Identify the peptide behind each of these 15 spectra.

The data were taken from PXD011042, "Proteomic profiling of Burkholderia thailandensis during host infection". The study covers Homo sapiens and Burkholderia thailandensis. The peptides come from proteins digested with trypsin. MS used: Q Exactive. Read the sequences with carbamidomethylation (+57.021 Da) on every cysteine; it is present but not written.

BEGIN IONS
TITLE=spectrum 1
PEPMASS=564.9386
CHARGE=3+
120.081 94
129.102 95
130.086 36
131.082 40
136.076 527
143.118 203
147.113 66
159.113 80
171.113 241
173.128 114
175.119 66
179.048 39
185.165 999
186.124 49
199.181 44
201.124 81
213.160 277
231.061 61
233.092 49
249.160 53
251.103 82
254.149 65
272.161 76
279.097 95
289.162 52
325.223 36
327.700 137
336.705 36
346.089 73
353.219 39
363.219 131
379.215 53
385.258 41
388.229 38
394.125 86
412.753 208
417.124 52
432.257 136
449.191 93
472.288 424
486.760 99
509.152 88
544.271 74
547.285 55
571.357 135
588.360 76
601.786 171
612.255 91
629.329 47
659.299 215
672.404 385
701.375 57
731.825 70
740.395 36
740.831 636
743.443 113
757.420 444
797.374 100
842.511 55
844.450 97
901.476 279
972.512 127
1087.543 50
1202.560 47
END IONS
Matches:
1) VIYDDDAGSPLDREK (highly likely, 90%)
Elemental formula: C72H113N19O28
Mass error: -3.7 ppm
Explained intensity: 60%
Taxon: Burkholderia thailandensis
Measured neutral mass: 1691.794 Da
Peak labels: a2 at 185.165, y13 2+ at 740.831, imm Y at 136.076, y6 at 757.420, y8 at 901.476, b2 at 213.160, y12 2+ at 659.299, y11 2+ at 601.786, y3 at 432.257, y9 at 972.512, y14 2+ at 797.374, y9 2+ at 486.760, y7 at 844.450, int. YD at 279.097, y1-H2O at 129.102, int. YDDD at 509.152, int. YDD at 394.125, int. YD-CO at 251.103, y10 2+ at 544.271, int. DDD at 346.089, y13-H2O 2+ at 731.825, y1 at 147.113, int. DD at 231.061, y4 at 547.285, y6 2+ at 379.215, int. DDDA at 417.124, y10 at 1087.543, y11 at 1202.560, y6-NH3 at 740.395, y1-NH3 at 130.086

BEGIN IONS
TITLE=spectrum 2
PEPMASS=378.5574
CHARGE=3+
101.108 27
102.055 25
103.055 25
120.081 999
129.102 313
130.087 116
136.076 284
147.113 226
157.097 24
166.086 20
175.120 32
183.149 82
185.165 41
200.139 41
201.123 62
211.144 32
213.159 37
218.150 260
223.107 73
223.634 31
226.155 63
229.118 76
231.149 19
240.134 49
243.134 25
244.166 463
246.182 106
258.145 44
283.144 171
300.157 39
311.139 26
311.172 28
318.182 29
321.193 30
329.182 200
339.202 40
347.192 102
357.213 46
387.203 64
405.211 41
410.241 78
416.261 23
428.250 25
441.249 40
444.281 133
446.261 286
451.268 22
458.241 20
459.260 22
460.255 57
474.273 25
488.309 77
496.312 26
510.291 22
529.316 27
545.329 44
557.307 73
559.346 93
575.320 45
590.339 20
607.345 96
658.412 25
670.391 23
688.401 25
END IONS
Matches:
1) EKVAFLVEAK (almost certain, 99%)
Elemental formula: C53H88N12O15
Mass error: +1.0 ppm
Explained intensity: 60%
Taxon: Burkholderia thailandensis
Measured neutral mass: 1132.650 Da
Peak labels: imm F at 120.081, y1-H2O at 129.102, y4 at 446.261, y2 at 218.150, y1 at 147.113, y3-H2O at 329.182, y1-NH3 at 130.087, y3 at 347.192, y5 at 559.346, b4-H2O at 410.241, int. VE at 229.118, b5-H2O at 557.307, y2-NH3 at 201.123, b2-H2O at 240.134, b3 at 357.213, b5 at 575.320, b2 at 258.145, y2-H2O at 200.139, int. LV-CO at 185.165, b3-H2O at 339.202, int. VEA at 300.157, int. LV at 213.159, y4 2+ at 223.634, int. VAF at 318.182, imm K at 101.108, b6 at 688.401, a1 at 102.055, b4 at 428.250, b6-H2O at 670.391

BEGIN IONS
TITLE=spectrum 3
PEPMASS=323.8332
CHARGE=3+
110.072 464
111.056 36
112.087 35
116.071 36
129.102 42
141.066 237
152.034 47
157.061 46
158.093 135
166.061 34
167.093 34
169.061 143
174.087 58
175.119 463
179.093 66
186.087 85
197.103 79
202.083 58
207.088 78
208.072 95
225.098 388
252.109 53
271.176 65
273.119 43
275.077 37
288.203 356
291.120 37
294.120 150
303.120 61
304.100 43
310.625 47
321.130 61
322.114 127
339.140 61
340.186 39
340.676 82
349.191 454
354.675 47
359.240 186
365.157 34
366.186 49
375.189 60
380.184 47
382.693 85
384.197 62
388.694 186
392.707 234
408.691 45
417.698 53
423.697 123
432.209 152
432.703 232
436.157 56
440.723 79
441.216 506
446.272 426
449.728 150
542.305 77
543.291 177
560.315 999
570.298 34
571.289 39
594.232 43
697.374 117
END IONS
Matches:
1) ANSHNSALR (almost certain, 99%)
Elemental formula: C38H64N16O14
Mass error: -1.1 ppm
Explained intensity: 72%
Taxon: Burkholderia thailandensis
Measured neutral mass: 968.478 Da
Peak labels: y5 at 560.315, y8-NH3 2+ at 441.216, imm H at 110.072, y1 at 175.119, y6 2+ at 349.191, y4 at 446.272, int. SH at 225.098, y2 at 288.203, y7 2+ at 392.707, y3 at 359.240, y5-NH3 at 543.291, y8 2+ at 449.728, b2-NH3 at 169.061, a2 at 158.093, y6 at 697.374, b2 at 186.087, y6-NH3 2+ at 340.676, int. SH-CO at 197.103, y8-H2O 2+ at 440.723, int. SH-H2O at 207.088, y5-H2O at 542.305, y2-NH3 at 271.176, y7-NH3 2+ at 384.197, int. NSH-H2O at 321.130, int. NSH at 339.140, int. NS-CO at 174.087, int. NS at 202.083, int. HN at 252.109, b3 at 273.119, b6-NH3 at 594.232, y6-H2O 2+ at 340.186, imm R-NH3 at 112.087

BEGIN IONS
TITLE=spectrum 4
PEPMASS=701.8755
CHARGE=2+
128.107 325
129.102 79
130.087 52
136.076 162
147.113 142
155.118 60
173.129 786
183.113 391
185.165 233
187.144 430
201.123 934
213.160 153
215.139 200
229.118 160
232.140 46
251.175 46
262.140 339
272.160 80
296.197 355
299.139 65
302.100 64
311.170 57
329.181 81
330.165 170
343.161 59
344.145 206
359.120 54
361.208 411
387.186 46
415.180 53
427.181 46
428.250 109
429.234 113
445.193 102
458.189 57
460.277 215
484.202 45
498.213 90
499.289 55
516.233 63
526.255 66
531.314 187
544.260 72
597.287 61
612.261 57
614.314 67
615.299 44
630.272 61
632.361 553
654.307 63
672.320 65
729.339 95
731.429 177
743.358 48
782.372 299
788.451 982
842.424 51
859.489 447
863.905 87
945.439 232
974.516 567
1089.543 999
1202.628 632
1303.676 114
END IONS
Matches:
1) VTLDDAGVTAVVDK (almost certain, 99%)
Elemental formula: C60H103N15O23
Mass error: +0.9 ppm
Explained intensity: 80%
Taxon: Burkholderia thailandensis
Measured neutral mass: 1401.736 Da
Peak labels: y11 at 1089.543, y8 at 788.451, b2 at 201.123, a2 at 173.129, y12 at 1202.628, y10 at 974.516, y6 at 632.361, y9 at 859.489, int. TL-CO at 187.144, y3 at 361.208, b2-H2O at 183.113, b3-H2O at 296.197, y2 at 262.140, y4 at 460.277, int. LDD at 344.145, int. TL at 215.139, y5 at 531.314, y7 at 731.429, int. TLD at 330.165, int. LD at 229.118, y1 at 147.113, y13 at 1303.676, b4 at 429.234, int. TLDD at 445.193, int. AGVT at 329.181, int. VTA at 272.160, y1-H2O at 129.102, b5 at 544.260, b5-H2O at 526.255, b7 at 672.320, int. DDA at 302.100, b7-H2O at 654.307, b6-H2O at 597.287, int. DAGV at 343.161, int. DDAG at 359.120, int. LDDA at 415.180, y1-NH3 at 130.087, b6 at 615.299

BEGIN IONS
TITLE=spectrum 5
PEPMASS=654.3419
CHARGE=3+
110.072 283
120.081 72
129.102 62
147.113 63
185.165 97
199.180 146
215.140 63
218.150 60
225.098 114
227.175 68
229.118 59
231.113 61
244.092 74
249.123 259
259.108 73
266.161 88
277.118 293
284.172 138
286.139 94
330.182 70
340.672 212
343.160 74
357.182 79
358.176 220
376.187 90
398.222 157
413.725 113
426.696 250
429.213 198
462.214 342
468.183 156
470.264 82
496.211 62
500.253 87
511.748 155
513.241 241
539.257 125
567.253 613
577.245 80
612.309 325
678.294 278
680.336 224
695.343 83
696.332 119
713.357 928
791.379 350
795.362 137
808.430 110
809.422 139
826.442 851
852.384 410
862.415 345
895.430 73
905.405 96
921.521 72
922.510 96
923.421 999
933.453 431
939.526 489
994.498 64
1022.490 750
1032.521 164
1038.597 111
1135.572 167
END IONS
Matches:
1) HSDQVIDGAVILTVDNHK (almost certain, 99%)
Elemental formula: C84H137N25O29
Mass error: +1.3 ppm
Explained intensity: 74%
Taxon: Burkholderia thailandensis
Measured neutral mass: 1960.004 Da
Peak labels: b9 at 923.421, y6 at 713.357, y7 at 826.442, b10 at 1022.490, b5 at 567.253, y8 at 939.526, b8 at 852.384, b9 2+ at 462.214, y5 at 612.309, imm H at 110.072, b8 2+ at 426.696, y4 at 513.241, b6 at 680.336, b6 2+ at 340.672, b11 at 1135.572, b4 at 468.183, b10 2+ at 511.748, int. IL-CO at 199.180, y7-NH3 at 809.422, y2 at 284.172, b7 at 795.362, a5 at 539.257, y6-NH3 at 696.332, b2 at 225.098, y7 2+ at 413.725, y9 at 1038.597, y7-H2O at 808.430, b9-H2O at 905.405, int. IDG at 286.139, y2-H2O at 266.161, y6-H2O at 695.343, y8 2+ at 470.264, y6 2+ at 357.182, int. DQ at 244.092, int. DQV at 343.160, a9 at 895.430, y8-H2O at 921.521, int. IL at 227.175, a10 at 994.498, int. LT at 215.140, y1 at 147.113, y1-H2O at 129.102, y4-NH3 at 496.211, int. ID at 229.118

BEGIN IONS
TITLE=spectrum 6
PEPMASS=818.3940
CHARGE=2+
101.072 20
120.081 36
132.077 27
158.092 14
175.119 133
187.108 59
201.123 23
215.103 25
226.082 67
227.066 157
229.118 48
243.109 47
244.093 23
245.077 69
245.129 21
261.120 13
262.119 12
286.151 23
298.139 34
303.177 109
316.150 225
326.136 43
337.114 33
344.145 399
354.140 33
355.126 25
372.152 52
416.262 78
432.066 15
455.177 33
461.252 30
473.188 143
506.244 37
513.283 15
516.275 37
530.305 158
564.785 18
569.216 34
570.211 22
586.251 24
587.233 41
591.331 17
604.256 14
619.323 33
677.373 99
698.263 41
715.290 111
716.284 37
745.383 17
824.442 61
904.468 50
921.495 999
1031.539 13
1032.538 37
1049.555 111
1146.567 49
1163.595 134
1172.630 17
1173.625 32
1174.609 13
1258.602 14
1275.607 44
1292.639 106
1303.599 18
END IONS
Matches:
1) [Acetyl]-SDVENQPFFNIQR (almost certain, 99%)
Elemental formula: C72H106N20O24
Mass error: +2.8 ppm
Explained intensity: 89%
Taxon: Burkholderia thailandensis
Measured neutral mass: 1634.773 Da
Peak labels: y7 at 921.495, b3 at 344.145, a3 at 316.150, y4 at 530.305, b2-H2O at 227.066, b4 at 473.188, y9 at 1163.595, y1 at 175.119, b6 at 715.290, y8 at 1049.555, y2 at 303.177, y10 at 1292.639, y5 at 677.373, y3 at 416.262, b2 at 245.077, int. EN-H2O at 226.082, y6 at 824.442, int. DV-CO at 187.108, int. ENQ at 372.152, y7-NH3 at 904.468, y9-NH3 at 1146.567, int. VE at 229.118, int. NQ at 243.109, y10-NH3 at 1275.607, b3-H2O at 326.136, b6-NH3 at 698.263, b5 at 587.233, int. PFFN at 506.244, imm F at 120.081, b5-H2O at 569.216, int. ENQ-H2O at 354.140, int. PFFNI at 619.323, b4-H2O at 455.177, y7 2+ at 461.252, int. DV at 215.103, int. EN at 244.093, y2-NH3 at 286.151, int. VE-CO at 201.123, int. PF at 245.129, imm Q at 101.072, y4-NH3 at 513.283, y1-NH3 at 158.092, int. FN at 262.119

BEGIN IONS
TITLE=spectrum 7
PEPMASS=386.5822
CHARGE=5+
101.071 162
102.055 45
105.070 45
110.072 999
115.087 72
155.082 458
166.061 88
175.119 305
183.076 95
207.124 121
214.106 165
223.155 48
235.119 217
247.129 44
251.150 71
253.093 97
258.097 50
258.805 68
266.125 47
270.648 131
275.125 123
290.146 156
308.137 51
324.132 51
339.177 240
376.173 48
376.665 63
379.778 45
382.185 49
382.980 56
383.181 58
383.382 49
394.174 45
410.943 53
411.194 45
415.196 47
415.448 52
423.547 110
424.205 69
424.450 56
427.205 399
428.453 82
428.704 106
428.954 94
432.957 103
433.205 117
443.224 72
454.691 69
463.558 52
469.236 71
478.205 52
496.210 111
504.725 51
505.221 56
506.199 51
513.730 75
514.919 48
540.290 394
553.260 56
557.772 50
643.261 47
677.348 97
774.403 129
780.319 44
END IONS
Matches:
1) EAADHHHQTQPHLHDR (almost certain, 99%)
Elemental formula: C80H117N31O26
Mass error: -2.1 ppm
Explained intensity: 70%
Taxon: Burkholderia thailandensis
Measured neutral mass: 1927.875 Da
Peak labels: imm H at 110.072, y3 at 427.205, y4 at 540.290, y1 at 175.119, y5 2+ at 339.177, int. PH at 235.119, y3 2+ at 214.106, imm Q at 101.071, y2 at 290.146, y4 2+ at 270.648, y6 at 774.403, int. HH at 275.125, int. PH-CO at 207.124, y10 3+ at 423.547, int. DH at 253.093, y5 at 677.348, b2-H2O at 183.076, y7-NH3 2+ at 443.224, int. HL at 251.150, y11 3+ at 469.236, b8-H2O 2+ at 454.691, y6 3+ at 258.805, precursor-NH3 5+ at 383.181, b9-H2O 2+ at 505.221, y13 3+ at 553.260, precursor-H2O 5+ at 382.980, b5-H2O at 506.199, int. ADH at 324.132, y9-NH3 2+ at 557.772, precursor-NH3 5+ 13C at 383.382, int. HL-CO at 223.155, y12 3+ at 514.919, b6-H2O at 643.261, int. HQ at 266.125, a1 at 102.055, int. HH-CO at 247.129, b7-H2O at 780.319

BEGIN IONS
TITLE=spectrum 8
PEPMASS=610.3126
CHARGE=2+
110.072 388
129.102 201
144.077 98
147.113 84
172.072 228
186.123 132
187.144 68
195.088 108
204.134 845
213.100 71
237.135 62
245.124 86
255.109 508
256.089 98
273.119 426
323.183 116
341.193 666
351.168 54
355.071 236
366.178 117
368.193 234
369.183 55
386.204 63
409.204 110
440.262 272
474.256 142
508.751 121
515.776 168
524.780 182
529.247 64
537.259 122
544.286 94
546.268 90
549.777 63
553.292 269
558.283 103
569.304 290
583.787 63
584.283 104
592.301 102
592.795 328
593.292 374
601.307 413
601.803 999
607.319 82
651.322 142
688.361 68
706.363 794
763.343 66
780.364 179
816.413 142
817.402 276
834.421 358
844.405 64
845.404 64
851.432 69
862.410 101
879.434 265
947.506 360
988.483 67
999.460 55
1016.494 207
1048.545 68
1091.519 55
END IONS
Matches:
1) NGTLQHEVHGK (almost certain, 99%)
Elemental formula: C51H82N18O17
Mass error: +0.1 ppm
Explained intensity: 82%
Taxon: Burkholderia thailandensis
Measured neutral mass: 1218.611 Da
Peak labels: precursor-NH3 2+ at 601.803, y2 at 204.134, y6 at 706.363, y3 at 341.193, b3-H2O at 255.109, b3 at 273.119, precursor-H2O 2+ at 601.307, imm H at 110.072, y8 at 947.506, y7 at 834.421, y5 at 569.304, y7-NH3 at 817.402, y4 at 440.262, y10 2+ at 553.292, b8 at 879.434, b4-H2O at 368.193, b2 at 172.072, b9 at 1016.494, y1-H2O at 129.102, y9 2+ at 524.780, b7 at 780.364, y9-H2O 2+ at 515.776, b6 at 651.322, y8 2+ at 474.256, y7-H2O at 816.413, y2-H2O at 186.123, b10 2+ at 537.259, b9 2+ at 508.751, int. HEV at 366.178, y3-H2O at 323.183, y7-NH3 2+ at 409.204, int. HG at 195.088, b8-NH3 at 862.410, a2 at 144.077, y10-H2O 2+ at 544.286, a3 at 245.124, y1 at 147.113, a8 at 851.432, y9 at 1048.545, b7-NH3 at 763.343, b4 at 386.204, int. VH at 237.135, b9-NH3 at 999.460

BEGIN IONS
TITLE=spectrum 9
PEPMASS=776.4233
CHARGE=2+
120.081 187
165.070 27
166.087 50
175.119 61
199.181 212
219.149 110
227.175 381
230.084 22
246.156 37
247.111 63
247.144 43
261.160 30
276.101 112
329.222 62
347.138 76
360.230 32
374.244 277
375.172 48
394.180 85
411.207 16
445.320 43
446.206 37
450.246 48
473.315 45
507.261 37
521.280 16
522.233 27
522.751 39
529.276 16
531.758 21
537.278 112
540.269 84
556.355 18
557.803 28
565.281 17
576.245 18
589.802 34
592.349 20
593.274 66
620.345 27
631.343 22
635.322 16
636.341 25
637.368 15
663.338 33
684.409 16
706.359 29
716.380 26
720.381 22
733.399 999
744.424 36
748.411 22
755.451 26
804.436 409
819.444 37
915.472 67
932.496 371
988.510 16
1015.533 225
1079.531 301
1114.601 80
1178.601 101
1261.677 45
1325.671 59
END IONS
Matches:
1) LLFVM[Oxidation]QAPVSGFAR (almost certain, 99%)
Elemental formula: C72H114N18O18S
Mass error: +2.7 ppm
Explained intensity: 91%
Taxon: Burkholderia thailandensis
Measured neutral mass: 1550.832 Da
Peak labels: y7 at 733.399, y8 at 804.436, b2 at 227.175, y9 at 932.496, y10 at 1079.531, b3 at 374.244, y10-CH4SO at 1015.533, a2 at 199.181, imm F at 120.081, y5 at 537.278, int. M[Oxidation]Q at 276.101, int. FV-CO at 219.149, y11 at 1178.601, int. FVM[Oxidation] at 394.180, y10 2+ at 540.269, y11-CH4SO at 1114.601, int. M[Oxidation]QA at 347.138, y9-NH3 at 915.472, int. VM[Oxidation] at 247.111, y1 at 175.119, y12 at 1325.671, y4 at 450.246, int. VM[Oxidation]Q at 375.172, b4 at 473.315, y12-CH4SO at 1261.677, int. FV at 247.144, a4 at 445.320, y2 at 246.156, int. LFVM[Oxidation] at 507.261, b7 at 819.444, int. VM[Oxidation]QA at 446.206, precursor-CH4SO 2+ at 744.424, y11 2+ at 589.802, y12 2+ at 663.338, int. LFV at 360.230, int. LF at 261.160, y11-CH4SO 2+ at 557.803, b5 at 620.345, y7-NH3 at 716.380, y6 at 636.341, b6 at 748.411, y12-CH4SO 2+ at 631.343, y10-NH3 2+ at 531.758, a5 at 592.349, b6-CH4SO at 684.409

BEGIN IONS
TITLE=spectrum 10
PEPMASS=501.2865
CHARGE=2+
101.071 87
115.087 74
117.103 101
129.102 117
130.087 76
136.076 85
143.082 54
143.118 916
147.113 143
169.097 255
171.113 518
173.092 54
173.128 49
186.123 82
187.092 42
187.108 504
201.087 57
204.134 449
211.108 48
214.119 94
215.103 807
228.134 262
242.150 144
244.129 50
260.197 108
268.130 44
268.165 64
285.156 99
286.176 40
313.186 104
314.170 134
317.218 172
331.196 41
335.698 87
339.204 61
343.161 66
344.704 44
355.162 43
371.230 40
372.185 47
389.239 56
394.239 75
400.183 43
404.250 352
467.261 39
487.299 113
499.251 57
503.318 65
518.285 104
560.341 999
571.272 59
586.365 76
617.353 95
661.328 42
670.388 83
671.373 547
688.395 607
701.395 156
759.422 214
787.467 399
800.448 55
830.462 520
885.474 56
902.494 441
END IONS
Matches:
1) VDVQGVSIGK (almost certain, 99%)
Elemental formula: C43H76N12O15
Mass error: +3.1 ppm
Explained intensity: 73%
Taxon: Burkholderia thailandensis
Measured neutral mass: 1000.558 Da
Peak labels: y6 at 560.341, int. IG-CO at 143.118, b2 at 215.103, y7 at 688.395, y7-NH3 at 671.373, int. IG at 171.113, a2 at 187.108, y2 at 204.134, y9 at 902.494, y8 at 787.467, y4 at 404.250, int. VQ at 228.134, y3 at 317.218, y1 at 147.113, b3 at 314.170, y1-H2O at 129.102, int. VQG at 285.156, imm Q at 101.071, y7-H2O 2+ at 335.698, y7-H2O at 670.388, y2-H2O at 186.123, y1-NH3 at 130.087, y8 2+ at 394.239, int. DVQ at 343.161, y5 at 503.318, b5 at 499.251, y9-NH3 at 885.474, int. GVS at 244.129, int. QGVS at 372.185, y7 2+ at 344.704, int. DVQG at 400.183, a3 at 286.176

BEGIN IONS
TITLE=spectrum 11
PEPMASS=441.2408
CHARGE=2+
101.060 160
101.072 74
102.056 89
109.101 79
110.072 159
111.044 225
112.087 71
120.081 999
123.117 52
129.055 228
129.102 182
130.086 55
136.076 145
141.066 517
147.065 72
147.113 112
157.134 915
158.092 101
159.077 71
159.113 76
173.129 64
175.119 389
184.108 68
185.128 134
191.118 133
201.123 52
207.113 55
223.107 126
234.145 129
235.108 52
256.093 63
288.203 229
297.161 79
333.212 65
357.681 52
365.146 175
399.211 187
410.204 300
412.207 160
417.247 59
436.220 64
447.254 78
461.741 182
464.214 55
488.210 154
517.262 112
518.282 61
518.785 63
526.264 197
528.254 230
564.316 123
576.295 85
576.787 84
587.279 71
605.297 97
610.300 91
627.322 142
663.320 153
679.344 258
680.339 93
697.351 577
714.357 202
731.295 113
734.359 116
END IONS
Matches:
1) AISYNVSK (almost certain, 98%)
Elemental formula: C39H64N10O13
Mass error: +1.8 ppm
Explained intensity: 28%
Taxon: Burkholderia thailandensis
Measured neutral mass: 880.467 Da
Peak labels: a2 at 157.134, y6 at 697.351, y6-H2O at 679.344, y1-H2O at 129.102, int. SYN at 365.146, imm Y at 136.076, b2 at 185.128, y2 at 234.145, y1 at 147.113, y4 at 447.254, y3 at 333.212, int. SYNV at 464.214, y1-NH3 at 130.086

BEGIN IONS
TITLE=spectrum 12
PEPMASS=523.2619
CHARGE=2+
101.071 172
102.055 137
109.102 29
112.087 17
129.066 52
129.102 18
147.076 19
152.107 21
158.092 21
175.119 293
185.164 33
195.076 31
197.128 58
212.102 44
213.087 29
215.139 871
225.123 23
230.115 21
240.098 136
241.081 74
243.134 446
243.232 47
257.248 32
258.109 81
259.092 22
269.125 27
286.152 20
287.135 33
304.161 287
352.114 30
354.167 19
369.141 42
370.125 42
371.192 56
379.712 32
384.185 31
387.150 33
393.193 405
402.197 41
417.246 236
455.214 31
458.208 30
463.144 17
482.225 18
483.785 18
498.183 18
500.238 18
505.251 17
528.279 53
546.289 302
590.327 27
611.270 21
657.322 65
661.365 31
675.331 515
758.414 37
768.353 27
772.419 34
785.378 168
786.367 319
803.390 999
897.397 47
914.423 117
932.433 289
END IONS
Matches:
1) LEQEEIER (almost certain, 99%)
Elemental formula: C43H72N12O18
Mass error: +0.5 ppm
Explained intensity: 88%
Taxon: Burkholderia thailandensis
Measured neutral mass: 1044.509 Da
Peak labels: y6 at 803.390, a2 at 215.139, y5 at 675.331, b2 at 243.134, y6-H2O 2+ at 393.193, y6-NH3 at 786.367, y4 at 546.289, y1 at 175.119, y7 at 932.433, y2 at 304.161, y3 at 417.246, imm Q at 101.071, y6-H2O at 785.378, imm E at 102.055, int. EQ-H2O at 240.098, y7-H2O at 914.423, int. EQ at 258.109, int. EE-H2O at 241.081, y5-H2O at 657.322, b3 at 371.192, y4-H2O at 528.279, int. EQE-H2O at 369.141, y6 2+ at 402.197, int. EQE at 387.150, y2-NH3 at 287.135, y7-NH3 2+ at 458.208, b2-H2O at 225.123, int. EE at 259.092, b5-H2O at 611.270, int. EQ-CO at 230.115, y1-NH3 at 158.092, y2-H2O at 286.152, b3-NH3 at 354.167, b4 at 500.238, b4-H2O at 482.225, imm R-NH3 at 112.087

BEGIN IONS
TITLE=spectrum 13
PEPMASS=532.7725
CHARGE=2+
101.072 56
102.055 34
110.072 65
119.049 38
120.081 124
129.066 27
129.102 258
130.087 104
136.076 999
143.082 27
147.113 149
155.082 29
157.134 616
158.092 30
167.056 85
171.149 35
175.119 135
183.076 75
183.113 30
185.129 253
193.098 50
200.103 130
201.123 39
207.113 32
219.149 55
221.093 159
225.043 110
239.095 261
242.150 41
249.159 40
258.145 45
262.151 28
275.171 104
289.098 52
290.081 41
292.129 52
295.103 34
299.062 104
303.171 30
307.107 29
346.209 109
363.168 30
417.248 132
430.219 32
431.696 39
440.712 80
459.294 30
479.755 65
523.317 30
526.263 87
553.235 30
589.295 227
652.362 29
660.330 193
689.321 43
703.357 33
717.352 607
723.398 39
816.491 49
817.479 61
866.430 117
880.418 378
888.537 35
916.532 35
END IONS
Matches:
1) ALYGAGDAAGAK (almost certain, 99%)
Elemental formula: C46H73N13O16
Mass error: +0.6 ppm
Explained intensity: 67%
Taxon: Burkholderia thailandensis
Measured neutral mass: 1063.530 Da
Peak labels: imm Y at 136.076, a2 at 157.134, y9 at 717.352, y10 at 880.418, y1-H2O at 129.102, b2 at 185.129, y7 at 589.295, y8 at 660.330, int. YG at 221.093, y1 at 147.113, y5 at 417.248, int. AAG at 200.103, y4 at 346.209, y1-NH3 at 130.087, y3 at 275.171, y10 2+ at 440.712, int. GA-CO at 101.072, int. YGA at 292.129, int. YG-CO at 193.098, y3-NH3 at 258.145, y2-NH3 at 201.123, int. GA at 129.066, int. AA at 143.082

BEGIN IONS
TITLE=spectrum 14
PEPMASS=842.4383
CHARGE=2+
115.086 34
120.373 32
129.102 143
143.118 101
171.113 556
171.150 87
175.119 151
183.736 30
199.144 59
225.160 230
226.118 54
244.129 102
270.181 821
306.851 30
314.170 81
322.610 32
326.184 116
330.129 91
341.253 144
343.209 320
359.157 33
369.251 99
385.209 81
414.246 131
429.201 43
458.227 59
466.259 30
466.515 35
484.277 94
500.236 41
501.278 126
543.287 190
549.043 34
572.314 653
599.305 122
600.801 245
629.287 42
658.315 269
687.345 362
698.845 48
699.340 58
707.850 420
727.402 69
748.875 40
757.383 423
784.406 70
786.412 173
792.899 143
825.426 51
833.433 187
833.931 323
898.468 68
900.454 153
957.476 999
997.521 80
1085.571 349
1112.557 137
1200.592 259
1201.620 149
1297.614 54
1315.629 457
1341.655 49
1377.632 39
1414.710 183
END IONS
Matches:
1) VAVVDDKGNVDASAPAR (almost certain, 99%)
Elemental formula: C70H118N22O26
Mass error: +1.9 ppm
Explained intensity: 88%
Taxon: Burkholderia thailandensis
Measured neutral mass: 1682.862 Da
Peak labels: y10 at 957.476, b3 at 270.181, y6 at 572.314, b2 at 171.113, y13 at 1315.629, y15 2+ at 757.383, y14 2+ at 707.850, y7 at 687.345, y11 at 1085.571, precursor-NH3 2+ at 833.931, y3 at 343.209, y13 2+ at 658.315, y12 at 1200.592, y12 2+ at 600.801, y11 2+ at 543.287, precursor-H2O 2+ at 833.433, y8 at 786.412, y9 at 900.454, y1 at 175.119, a4 at 341.253, y16 2+ at 792.899, b11 at 1112.557, y4 at 414.246, y5 at 501.278, b6 at 599.305, y3-NH3 at 326.184, int. DK at 244.129, a2 at 143.118, b4 at 369.251, b5 at 484.277, int. VDD at 330.129, int. VV-CO at 171.150, int. VVD at 314.170, int. AVVD at 385.209, b10 at 997.521, b7 at 727.402, b9 at 898.468, int. VV at 199.144, int. VDDK at 458.227, y14-NH3 2+ at 699.340, y13-H2O at 1297.614, b14 at 1341.655, y14-H2O 2+ at 698.845, int. VVDD at 429.201, y15-NH3 2+ at 748.875, int. DDK at 359.157

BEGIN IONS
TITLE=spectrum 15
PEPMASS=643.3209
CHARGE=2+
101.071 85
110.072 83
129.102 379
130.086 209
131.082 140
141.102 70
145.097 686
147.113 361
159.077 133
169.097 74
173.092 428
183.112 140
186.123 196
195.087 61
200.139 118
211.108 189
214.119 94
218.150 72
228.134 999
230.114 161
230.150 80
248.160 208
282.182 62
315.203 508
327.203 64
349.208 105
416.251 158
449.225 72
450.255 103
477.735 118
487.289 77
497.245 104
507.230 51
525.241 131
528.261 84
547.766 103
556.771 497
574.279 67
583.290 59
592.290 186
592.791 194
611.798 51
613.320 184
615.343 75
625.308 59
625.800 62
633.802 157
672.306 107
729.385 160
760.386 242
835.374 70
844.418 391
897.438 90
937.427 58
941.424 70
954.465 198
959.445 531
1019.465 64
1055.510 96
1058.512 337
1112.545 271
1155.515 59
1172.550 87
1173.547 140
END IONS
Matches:
1) INVDDNQATPAK (almost certain, 99%)
Elemental formula: C53H88N16O21
Mass error: -2.9 ppm
Explained intensity: 43%
Taxon: Burkholderia thailandensis
Measured neutral mass: 1284.627 Da
Peak labels: b2 at 228.134, y9 at 959.445, y3 at 315.203, y8 at 844.418, y1-H2O at 129.102, y1 at 147.113, y10 at 1058.512, y1-NH3 at 130.086, b2-NH3 at 211.108, y7 at 729.385, y4 at 416.251, a2 at 200.139, y11 at 1172.550, imm Q at 101.071, y5 at 487.289, y6 at 615.343, y2 at 218.150, b3 at 327.203